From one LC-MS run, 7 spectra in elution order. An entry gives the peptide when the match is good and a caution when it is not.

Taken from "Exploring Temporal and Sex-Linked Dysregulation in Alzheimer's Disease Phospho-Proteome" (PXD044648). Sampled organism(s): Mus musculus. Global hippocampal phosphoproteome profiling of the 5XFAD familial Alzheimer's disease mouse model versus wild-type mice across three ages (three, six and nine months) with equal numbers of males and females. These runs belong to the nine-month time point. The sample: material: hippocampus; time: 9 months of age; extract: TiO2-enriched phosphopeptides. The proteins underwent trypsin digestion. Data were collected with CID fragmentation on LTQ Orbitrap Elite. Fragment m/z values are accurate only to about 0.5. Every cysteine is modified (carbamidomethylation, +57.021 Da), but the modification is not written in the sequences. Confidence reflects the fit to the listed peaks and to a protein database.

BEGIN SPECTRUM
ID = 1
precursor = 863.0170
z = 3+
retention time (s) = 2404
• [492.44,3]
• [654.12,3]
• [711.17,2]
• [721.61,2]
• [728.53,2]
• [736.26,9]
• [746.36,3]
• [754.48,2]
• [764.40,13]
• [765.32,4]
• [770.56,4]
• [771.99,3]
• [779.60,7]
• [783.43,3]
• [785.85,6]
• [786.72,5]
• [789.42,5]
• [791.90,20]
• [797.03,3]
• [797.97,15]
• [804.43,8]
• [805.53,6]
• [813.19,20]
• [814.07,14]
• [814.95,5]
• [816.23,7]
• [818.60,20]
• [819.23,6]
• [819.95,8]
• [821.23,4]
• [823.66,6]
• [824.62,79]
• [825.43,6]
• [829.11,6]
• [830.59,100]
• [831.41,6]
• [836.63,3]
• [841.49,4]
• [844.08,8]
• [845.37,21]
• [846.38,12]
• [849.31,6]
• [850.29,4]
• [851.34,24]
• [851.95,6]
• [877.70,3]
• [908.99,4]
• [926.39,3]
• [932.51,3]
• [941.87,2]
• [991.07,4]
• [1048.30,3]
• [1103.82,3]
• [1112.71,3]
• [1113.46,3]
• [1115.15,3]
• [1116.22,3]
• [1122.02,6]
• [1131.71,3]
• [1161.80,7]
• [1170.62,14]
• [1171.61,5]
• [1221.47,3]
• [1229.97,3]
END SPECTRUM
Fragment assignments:
- y6, 736.26
- y7, 849.31
- y15(2+), 908.99
- y21(2+), 1229.97
- b20(2+), 1170.62
- b14-H3PO4(2+), 770.56
- b17-H3PO4(2+), 941.87
- precursor-H3PO4(3+), 830.59
- y7+i, 850.29
Candidate peptides:
1) KNDGVKESS(ph)ESTNT(ph)TIEDEDTK [15%]
2) KNDGVKESSES(ph)TNT(ph)TIEDEDTK [15%]
3) KNDGVKESS(ph)ES(ph)TNTTIEDEDTK [10%]
4) KNDGVKES(ph)SESTNT(ph)TIEDEDTK [5%]
5) something else [55%]

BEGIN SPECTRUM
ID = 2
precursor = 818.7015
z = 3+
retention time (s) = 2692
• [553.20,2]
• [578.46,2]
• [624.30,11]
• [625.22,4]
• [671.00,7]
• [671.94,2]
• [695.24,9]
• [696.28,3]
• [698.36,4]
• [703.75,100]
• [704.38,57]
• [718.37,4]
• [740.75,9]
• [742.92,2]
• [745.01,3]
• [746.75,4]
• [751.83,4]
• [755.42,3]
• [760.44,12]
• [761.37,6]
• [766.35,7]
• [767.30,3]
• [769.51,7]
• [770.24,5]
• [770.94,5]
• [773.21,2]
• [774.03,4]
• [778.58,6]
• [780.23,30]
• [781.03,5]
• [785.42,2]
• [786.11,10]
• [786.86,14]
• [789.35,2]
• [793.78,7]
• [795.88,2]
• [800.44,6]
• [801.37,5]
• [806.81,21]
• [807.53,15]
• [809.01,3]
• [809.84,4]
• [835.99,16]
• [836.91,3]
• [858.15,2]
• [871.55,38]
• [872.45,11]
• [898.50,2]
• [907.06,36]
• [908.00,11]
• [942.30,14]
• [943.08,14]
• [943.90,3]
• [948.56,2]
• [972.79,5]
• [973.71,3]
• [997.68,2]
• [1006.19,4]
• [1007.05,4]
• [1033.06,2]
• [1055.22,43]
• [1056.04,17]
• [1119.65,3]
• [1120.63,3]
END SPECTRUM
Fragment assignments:
- y7, 898.50
- y14(2+), 835.99
- y15(2+), 871.55
- y16(2+), 907.06
- y19(2+), 1055.22
- y19(3+), 703.75
- y7-H3PO4, 800.44
- y14-H3PO4(2+), 786.86
- b6-H2O, 624.30
- b7-H2O, 695.24
- b8-H2O, 766.35
- y17(2+) or a10, 942.30
- precursor-H3PO4(3+), 786.11
Candidate peptides:
1) ESEPQAAADATEVKES(ph)TEEKPK [55%]
2) ESEPQAAADATEVKEST(ph)EEKPK [25%]
3) ESEPQAAADAT(ph)EVKESTEEKPK [5%]

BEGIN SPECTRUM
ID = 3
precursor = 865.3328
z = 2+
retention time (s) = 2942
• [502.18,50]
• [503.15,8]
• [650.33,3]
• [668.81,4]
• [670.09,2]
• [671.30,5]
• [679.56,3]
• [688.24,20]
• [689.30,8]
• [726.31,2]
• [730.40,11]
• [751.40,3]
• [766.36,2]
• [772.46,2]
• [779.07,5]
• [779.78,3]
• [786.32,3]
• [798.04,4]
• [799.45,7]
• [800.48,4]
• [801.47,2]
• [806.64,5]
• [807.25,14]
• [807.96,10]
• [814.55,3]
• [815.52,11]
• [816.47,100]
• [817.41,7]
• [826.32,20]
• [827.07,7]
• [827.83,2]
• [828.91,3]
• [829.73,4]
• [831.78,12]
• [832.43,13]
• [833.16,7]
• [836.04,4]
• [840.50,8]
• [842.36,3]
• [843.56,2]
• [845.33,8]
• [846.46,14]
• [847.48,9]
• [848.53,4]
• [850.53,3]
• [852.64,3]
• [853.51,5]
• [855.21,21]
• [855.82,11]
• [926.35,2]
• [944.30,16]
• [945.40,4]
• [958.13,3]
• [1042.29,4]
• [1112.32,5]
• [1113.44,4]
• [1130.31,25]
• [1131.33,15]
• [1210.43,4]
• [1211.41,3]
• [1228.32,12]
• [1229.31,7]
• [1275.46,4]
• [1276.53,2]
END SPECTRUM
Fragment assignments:
- y4, 502.18
- y5, 688.24
- y10, 1275.46
- b9, 1042.29
- b10, 1228.32
- y5-NH3, 671.30
- y7-H2O, 926.35
- y12-H3PO4(2+), 730.40
- b10-H3PO4, 1130.31
- b10-H2O, 1210.43
- b9-H3PO4 or y7, 944.30
- precursor-H3PO4(2+), 816.47
- y4+i, 503.15
- y5+i, 689.30
- b10-H3PO4+i, 1131.33
- b10+i, 1229.31
- y10+i, 1276.53
Candidate peptides:
1) TAS(ph)DSDEQQWPEEK [75%]
2) TASDS(ph)DEQQWPEEK [25%]

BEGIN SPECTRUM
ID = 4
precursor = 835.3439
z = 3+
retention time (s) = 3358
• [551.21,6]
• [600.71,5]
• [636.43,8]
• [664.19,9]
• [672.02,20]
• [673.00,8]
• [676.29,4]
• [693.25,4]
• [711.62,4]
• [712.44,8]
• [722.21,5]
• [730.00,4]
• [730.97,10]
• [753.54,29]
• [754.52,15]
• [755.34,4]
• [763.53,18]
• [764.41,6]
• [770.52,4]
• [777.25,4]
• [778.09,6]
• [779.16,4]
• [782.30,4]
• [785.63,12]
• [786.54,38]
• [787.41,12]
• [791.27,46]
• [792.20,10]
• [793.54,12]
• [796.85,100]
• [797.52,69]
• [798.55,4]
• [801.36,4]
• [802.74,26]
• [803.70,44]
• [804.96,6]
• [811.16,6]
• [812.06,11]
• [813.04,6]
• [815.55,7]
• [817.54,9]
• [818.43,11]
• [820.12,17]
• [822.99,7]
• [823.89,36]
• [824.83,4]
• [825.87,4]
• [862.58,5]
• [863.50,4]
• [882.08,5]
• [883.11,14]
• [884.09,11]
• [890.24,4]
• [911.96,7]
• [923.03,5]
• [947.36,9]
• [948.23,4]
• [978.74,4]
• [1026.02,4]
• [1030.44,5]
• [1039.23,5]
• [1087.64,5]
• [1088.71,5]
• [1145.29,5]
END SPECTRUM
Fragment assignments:
- y4, 551.21
- y5, 664.19
- y11(2+), 636.43
- y12(2+), 672.02
- y13(2+), 753.54
- y15(2+), 883.11
- y16(2+), 947.36
- y18(2+), 1087.64
- b6-H2O, 722.21
- b12-H2O(2+), 712.44
- y6 or y19(3+), 763.53
Candidate peptides:
1) ESNS(ph)NQCVYAAHNSVVIDECK [65%]
2) ES(ph)NSNQCVYAAHNSVVIDECK [30%]

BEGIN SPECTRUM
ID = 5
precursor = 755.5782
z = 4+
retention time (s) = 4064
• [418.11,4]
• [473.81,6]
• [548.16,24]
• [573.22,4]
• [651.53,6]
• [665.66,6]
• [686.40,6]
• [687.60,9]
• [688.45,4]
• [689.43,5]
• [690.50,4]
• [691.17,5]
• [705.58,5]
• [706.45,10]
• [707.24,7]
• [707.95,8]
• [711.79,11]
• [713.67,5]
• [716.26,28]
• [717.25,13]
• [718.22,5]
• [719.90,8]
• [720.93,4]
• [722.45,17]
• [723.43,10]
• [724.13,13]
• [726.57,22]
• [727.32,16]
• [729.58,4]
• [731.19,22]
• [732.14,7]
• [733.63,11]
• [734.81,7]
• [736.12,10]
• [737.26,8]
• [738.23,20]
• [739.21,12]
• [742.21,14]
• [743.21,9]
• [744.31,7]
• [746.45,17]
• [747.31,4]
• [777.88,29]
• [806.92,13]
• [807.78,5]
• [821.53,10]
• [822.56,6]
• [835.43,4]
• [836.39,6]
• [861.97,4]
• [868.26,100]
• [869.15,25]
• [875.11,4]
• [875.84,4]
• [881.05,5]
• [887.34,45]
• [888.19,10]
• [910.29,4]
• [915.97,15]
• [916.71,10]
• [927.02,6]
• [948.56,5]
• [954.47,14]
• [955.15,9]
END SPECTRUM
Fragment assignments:
- y4, 573.22
- y5, 686.40
- y13(2+), 821.53
- y21(3+), 806.92
- y23(3+), 868.26
- y24(3+), 887.34
- b5, 418.11
- b16(2+) or b17-H3PO4(2+), 738.23
- y20(3+) or b17-H2O(2+), 777.88
- precursor-H3PO4(4+), 731.19
Candidate peptides:
1) ASDSGPSSSSSSSSS(ph)PPRTPFPYITCHR [40%]
2) ASDSGPSSSSSSSS(ph)SPPRTPFPYITCHR [10%]
3) ASDSGPSSS(ph)SSSSSSPPRTPFPYITCHR [5%]
4) ASDSGPS(ph)SSSSSSSSPPRTPFPYITCHR [5%]
5) something else [40%]

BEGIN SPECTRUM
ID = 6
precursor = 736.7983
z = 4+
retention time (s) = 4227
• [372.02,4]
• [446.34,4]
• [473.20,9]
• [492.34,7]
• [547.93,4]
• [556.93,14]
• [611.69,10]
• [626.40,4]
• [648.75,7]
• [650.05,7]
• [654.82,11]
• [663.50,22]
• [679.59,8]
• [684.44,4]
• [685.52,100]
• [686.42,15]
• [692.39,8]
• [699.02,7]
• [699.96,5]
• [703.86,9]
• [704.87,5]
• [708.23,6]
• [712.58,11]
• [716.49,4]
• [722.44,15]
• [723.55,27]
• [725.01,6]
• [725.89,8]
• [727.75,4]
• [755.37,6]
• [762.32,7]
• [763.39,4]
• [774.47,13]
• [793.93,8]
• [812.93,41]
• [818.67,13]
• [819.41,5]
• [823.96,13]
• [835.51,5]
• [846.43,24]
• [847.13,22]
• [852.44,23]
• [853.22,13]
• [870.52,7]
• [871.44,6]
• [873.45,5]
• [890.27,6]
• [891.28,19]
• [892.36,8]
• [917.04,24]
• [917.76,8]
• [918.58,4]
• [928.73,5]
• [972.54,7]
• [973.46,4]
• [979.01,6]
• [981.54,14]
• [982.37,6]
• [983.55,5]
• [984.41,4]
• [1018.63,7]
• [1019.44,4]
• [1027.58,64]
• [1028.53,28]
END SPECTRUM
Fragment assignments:
- y13(2+), 835.51
- y17(2+), 1027.58
- y17(3+), 685.52
- y22(3+), 852.44
- b7, 762.32
- b8, 891.28
- b4-H2O, 473.20
- b8-H2O, 873.45
- b15-H2O(2+) or y21-H2O(3+), 812.93
- precursor-H3PO4(4+), 712.58
Candidate peptides:
1) EFITGDVEPTDAES(ph)AWHSENEEEDK [45%]
2) EFITGDVEPTDAESAWHS(ph)ENEEEDK [45%]
3) EFITGDVEPT(ph)DAESAWHSENEEEDK [5%]

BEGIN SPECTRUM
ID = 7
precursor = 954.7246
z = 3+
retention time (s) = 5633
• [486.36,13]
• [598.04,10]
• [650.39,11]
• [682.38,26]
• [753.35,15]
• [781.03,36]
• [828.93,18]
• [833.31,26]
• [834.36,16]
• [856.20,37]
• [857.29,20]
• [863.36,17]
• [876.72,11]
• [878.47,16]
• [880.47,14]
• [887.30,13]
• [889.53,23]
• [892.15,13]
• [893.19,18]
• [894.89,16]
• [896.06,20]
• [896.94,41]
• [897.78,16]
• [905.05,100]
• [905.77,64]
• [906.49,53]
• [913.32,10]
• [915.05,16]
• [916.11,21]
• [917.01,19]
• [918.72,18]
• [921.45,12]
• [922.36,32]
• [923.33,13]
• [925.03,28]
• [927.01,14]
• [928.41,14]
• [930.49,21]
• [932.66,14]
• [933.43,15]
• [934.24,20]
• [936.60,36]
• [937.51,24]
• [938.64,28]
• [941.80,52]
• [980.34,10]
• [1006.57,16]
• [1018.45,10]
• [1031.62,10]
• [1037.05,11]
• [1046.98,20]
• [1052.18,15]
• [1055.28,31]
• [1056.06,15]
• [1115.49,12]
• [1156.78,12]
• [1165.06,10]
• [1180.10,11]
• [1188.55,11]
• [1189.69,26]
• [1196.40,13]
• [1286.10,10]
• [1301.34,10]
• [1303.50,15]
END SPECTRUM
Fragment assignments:
- y4, 486.36
- y7, 833.31
- y8, 980.34
- y10, 1196.40
- y18(2+), 1055.28
- b9, 682.38
- b10, 753.35
- b20(2+), 941.80
- b26-H2O(2+), 1286.10
- y18-H3PO4(2+) or b21-H2O(2+), 1006.57
- precursor-H3PO4(3+), 922.36
- y7+i, 834.36
Candidate peptides:
1) (ac)-AAAAAAAAAAGDSDS(ph)WDADTFSMEDPVR [55%]
2) (ac)-AAAAAAAAAAGDS(ph)DSWDADTFSMEDPVR [35%]
3) something else [10%]